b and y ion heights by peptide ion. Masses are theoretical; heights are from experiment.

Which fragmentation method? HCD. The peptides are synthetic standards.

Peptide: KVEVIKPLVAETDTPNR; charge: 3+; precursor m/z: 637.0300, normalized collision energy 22
175.119	4	y1
228.171	23	b2
352.172	5	y6(2+)
357.213	11	b3
386.215	24	y3
397.760	1	b7(2+)
416.693	4	y7(2+)
452.212	6	y8(2+)
454.302	12	b8(2+)
456.282	12	b4
487.262	64	y4
501.746	3	y9(2+)
503.837	25	b9(2+)
539.355	19	b10(2+)
569.366	58	b5
602.289	32	y5
603.876	36	b11(2+)
606.815	21	y11(2+)
654.400	21	b12(2+)
670.862	14	y12(2+)
697.461	11	b6
703.337	50	y6
711.914	72	b13(2+)
727.404	15	y13(2+)
762.438	11	b14(2+)
776.938	18	y14(2+)
832.380	34	y7
841.460	100	y15(2+)
867.985	3	b16(2+)
890.994	87	y16(2+)
903.417	48	y8
907.598	4	b8
1002.485	13	y9
1006.666	5	b9
1077.703	3	b10
1115.569	1	y10
1206.746	1	b11
1212.622	10	y11

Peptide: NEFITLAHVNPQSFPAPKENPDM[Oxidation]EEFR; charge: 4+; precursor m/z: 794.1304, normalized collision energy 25
175.119	2	y1
226.119	9	y3(2+)
244.093	100	b2
322.187	8	y2
391.161	83	b3
451.230	1	y3
463.740	1	b8(2+)
470.197	4	y7(2+)
504.245	11	b4
513.274	1	b9(2+)
525.908	13	y13(3+)
570.296	3	b10(2+)
574.931	3	y14(3+)
580.273	1	y4
605.293	4	b5
618.822	1	b11(2+)
678.979	28	y17(3+)
682.852	3	b12(2+)
704.314	27	y11(2+)
716.993	1	y18(3+)
718.377	4	b6
726.367	5	b13(2+)
727.308	4	y5
739.833	4	y12(2+)
788.359	76	y13(2+)
795.702	8	y20(3+)
819.381	10	y21(3+)
857.076	9	y22(3+)
861.893	11	y14(2+)
890.759	52	y23(3+)
905.409	23	y15(2+)
926.473	1	b8
928.453	40	y24(3+)
939.388	4	y7
977.476	62	y25(3+)
996.521	1	b18(2+)
1017.965	11	y17(2+)
1020.490	2	y26(3+)
1025.542	3	b9
1053.431	2	y8
1074.986	8	y18(2+)
1124.521	5	y19(2+)
1139.584	12	b10
1182.473	2	y9
1193.050	3	y20(2+)
1228.569	2	y21(2+)
1407.621	2	y11
1575.711	1	y13

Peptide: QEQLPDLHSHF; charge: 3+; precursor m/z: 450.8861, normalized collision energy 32
166.086	100	y1
258.108	6	b2
264.122	5	y4(2+)
303.145	12	y2
320.664	8	y5(2+)
390.177	9	y3
426.704	25	y7(2+)
481.241	11	b8(2+)
527.236	12	y4
640.320	6	y5
755.347	12	y6
852.400	11	y7

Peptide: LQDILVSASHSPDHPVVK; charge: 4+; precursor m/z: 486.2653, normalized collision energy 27
147.113	8	y1
221.655	7	y4(2+)
242.150	30	b2
246.181	6	y2
357.177	22	b3
420.883	12	y12(3+)
442.302	11	y4
453.905	6	y13(3+)
470.261	10	b4
491.600	6	y14(3+)
508.270	8	y9(2+)
551.786	9	y10(2+)
567.637	2	y16(3+)
579.361	9	y5
583.345	9	b5
587.304	12	y11(2+)
630.820	100	y12(2+)
680.354	64	y13(2+)
736.896	53	y14(2+)
791.441	12	y7
878.473	10	y8
1015.532	2	y9

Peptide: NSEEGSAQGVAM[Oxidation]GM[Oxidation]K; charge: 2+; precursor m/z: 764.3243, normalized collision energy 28
147.113	10	y1
202.082	57	b2
294.148	7	y2
331.125	47	b3
351.170	35	y3
460.167	34	b4
498.205	31	y4
517.189	7	b5
569.242	87	y5
599.266	9	y12(2+)
604.221	10	b6
663.787	18	y13(2+)
668.311	15	y6
675.258	8	b7
707.303	10	y14(2+)
725.332	100	y7
803.317	10	b8
853.391	53	y8
924.428	63	y9
959.406	12	b10
1011.460	30	y10
1068.481	90	y11
1197.524	52	y12
1326.566	9	y13

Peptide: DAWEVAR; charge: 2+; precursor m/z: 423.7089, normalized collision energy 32
175.119	19	y1
187.071	10	b2
246.156	13	y2
330.677	3	y5(2+)
345.224	42	y3
373.151	3	b3
474.267	100	y4
502.193	1	b4
660.346	63	y5
731.383	1	y6

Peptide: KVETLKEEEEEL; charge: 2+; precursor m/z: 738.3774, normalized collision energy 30
132.102	37	y1
228.171	37	b2
261.145	18	y2
357.213	38	b3
390.187	9	y3
414.745	3	b7(2+)
453.209	1	y7(2+)
458.261	16	b4
479.266	8	b8(2+)
519.230	4	y4
543.787	17	b9(2+)
571.345	57	b5
608.309	50	b10(2+)
648.272	2	y5
672.830	100	b11(2+)
699.440	22	b6
777.315	3	y6
828.483	13	b7
905.410	23	y7
957.525	16	b8
1018.494	9	y8
1086.568	21	b9
1119.542	16	y9
1215.610	22	b10
1248.584	24	y10
1344.653	1	b11
1347.653	5	y11

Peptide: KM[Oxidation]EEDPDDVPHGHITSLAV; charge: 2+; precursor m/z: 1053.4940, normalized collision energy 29
276.138	13	b2
405.180	7	b3
534.223	12	b4
649.250	100	b5
740.430	10	y7
752.312	13	b13(2+)
797.452	12	y8
808.854	23	b14(2+)
859.378	15	b15(2+)
902.894	9	b16(2+)
959.436	46	b17(2+)
976.356	30	b8
989.447	18	y18(2+)
994.955	72	b18(2+)
1031.563	71	y10
1075.425	30	b9
1130.632	25	y11
1245.659	6	y12
1457.738	31	y14

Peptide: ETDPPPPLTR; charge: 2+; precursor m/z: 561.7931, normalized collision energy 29
175.119	3	y1
231.098	3	b2
292.182	13	y5(2+)
340.708	36	y6(2+)
346.124	1	b3
389.235	100	y7(2+)
446.748	2	y8(2+)
486.303	9	y4
540.230	1	b5
583.356	32	y5
680.409	52	y6
777.462	42	y7
892.489	4	y8

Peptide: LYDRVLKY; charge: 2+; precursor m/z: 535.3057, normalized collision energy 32
182.081	38	y1
277.155	6	b2
310.176	33	y2
324.179	3	b5(2+)
339.719	2	y5(2+)
392.182	3	b3
397.232	1	y6(2+)
423.260	3	y3
444.769	5	b7(2+)
478.764	9	y7(2+)
548.283	18	b4
647.351	37	b5
678.430	8	y5
760.435	100	b6
793.457	45	y6
888.530	40	b7
956.520	40	y7